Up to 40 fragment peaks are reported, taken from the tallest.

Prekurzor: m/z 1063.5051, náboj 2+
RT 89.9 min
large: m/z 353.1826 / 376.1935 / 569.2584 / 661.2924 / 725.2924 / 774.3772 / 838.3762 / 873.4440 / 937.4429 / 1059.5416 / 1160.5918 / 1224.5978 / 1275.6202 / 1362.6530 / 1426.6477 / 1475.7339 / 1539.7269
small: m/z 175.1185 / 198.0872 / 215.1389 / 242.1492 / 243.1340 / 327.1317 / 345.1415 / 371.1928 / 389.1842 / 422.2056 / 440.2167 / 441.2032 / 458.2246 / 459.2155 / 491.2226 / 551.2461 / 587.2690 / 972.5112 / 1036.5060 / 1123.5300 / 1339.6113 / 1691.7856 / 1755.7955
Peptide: ELQSQ(+0.98)ISDTSVVLSM(+15.99)DNSR
Estimated confidence: 0.99
Modifications: deamidation on Q5 and oxidation on M15
Measured neutral mass: 2124.996 Da
Assignments:
1362.6530	y13-CH4SO+
1426.6477	y13+
838.3762	y7+
353.1826	b3-H2O+
937.4429	y8+
725.2924	y6+
873.4440	y8-CH4SO+
1475.7339	y14-CH4SO+
774.3772	y7-CH4SO+
661.2924	y6-CH4SO+
1160.5918	y11-CH4SO+
376.1935	y3+
1539.7269	y14+
1224.5978	y11+
1059.5416	y10-CH4SO+
1275.6202	y12-CH4SO+
569.2584	b5-H2O+
1339.6113	y12+
440.2167	b4-H2O+
371.1928	b3+
215.1389	a2+
441.2032	b4-NH3+
972.5112	y9-CH4SO+
1123.5300	y10+
458.2246	b4+
587.2690	b5+
1755.7955	y16+
242.1492	LQ internal
243.1340	b2+
327.1317	QSQ(+0.98)-H2O internal
345.1415	QSQ(+0.98) internal
1036.5060	y9+
491.2226	y4+
175.1185	y1+

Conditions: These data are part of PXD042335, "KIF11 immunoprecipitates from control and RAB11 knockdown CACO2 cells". The analysed material came from Homo sapiens. Sample conditions: strain: Caco2; material: cell lysate immunoprecipitate. Digested with trypsin. Instrument and fragmentation method: Q Exactive HF, HCD.